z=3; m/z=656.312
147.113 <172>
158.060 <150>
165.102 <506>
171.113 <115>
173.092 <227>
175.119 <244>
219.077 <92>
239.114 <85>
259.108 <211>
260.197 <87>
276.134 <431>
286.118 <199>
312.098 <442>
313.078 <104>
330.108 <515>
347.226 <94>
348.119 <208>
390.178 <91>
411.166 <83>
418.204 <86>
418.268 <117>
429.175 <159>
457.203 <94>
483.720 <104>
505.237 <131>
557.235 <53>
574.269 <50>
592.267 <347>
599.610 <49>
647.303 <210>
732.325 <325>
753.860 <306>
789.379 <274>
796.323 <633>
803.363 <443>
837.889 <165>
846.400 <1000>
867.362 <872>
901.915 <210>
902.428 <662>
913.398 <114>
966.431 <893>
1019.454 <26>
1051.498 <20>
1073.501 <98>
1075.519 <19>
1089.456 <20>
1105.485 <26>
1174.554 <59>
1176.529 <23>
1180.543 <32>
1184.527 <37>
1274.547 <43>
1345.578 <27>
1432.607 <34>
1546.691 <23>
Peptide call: FQNASASRNEGGNSEASLK
Est. probability: 0.90
Other possibilities: -
Modified residues: none | Formula: C79H127N27O32 | Calculated mass: 1965.9140 Da | Share of listed intensity explained: 25% | Backbone bonds with an ion: 7 of 18 | Order not fixed by the main ion series: F1-Q2, S5-E15
Peak assignments: y1 (147.113) | b2-17 (259.108) | y2 (260.197) | b2 (276.134) | y3 (347.226) | b3 (390.178) | y4 (418.268) | y15(2+) (753.860) | y16(2+) (789.379) | y17-17(2+) (837.889) | y17(2+) (846.400)

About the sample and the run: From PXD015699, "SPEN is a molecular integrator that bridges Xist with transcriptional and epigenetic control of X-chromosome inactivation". Material from Mus musculus was analysed. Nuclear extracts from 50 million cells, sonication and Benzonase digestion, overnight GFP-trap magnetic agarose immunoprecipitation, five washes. Sample conditions: material: nuclear extract; extract: GFP-trap immunoprecipitate. The digest was prepared with trypsin. Mass spectrometer Q Exactive HF-X, fragmentation HCD.